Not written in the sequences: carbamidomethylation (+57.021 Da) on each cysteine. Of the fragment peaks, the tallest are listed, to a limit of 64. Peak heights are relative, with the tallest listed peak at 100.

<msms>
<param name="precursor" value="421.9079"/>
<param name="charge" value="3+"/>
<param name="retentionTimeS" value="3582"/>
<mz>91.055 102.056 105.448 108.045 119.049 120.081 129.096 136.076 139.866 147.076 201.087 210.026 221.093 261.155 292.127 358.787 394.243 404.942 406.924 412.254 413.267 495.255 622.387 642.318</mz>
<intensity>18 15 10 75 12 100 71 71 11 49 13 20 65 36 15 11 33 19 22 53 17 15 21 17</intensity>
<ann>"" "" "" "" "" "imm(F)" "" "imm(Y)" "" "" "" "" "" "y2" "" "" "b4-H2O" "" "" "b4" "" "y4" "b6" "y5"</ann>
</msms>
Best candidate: KPVSPLFAYNK (prob. 0.90)
PTMs: none
Intensity explained: 44%
Backbone bonds with an ion: 4 of 10
Observed mass: 1262.702 Da

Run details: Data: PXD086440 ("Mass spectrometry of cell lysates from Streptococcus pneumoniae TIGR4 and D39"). The study's record names Streptococcus pneumoniae TIGR4 and Streptococcus pneumoniae D39. Conditions of this sample: strain: TIGR4; genotype: wild type; material: cell lysate; extract: size-exclusion fractions 4-5, >10 kDa, SDS-PAGE band. Digested with trypsin. The mass spectrometer was Q Exactive HF.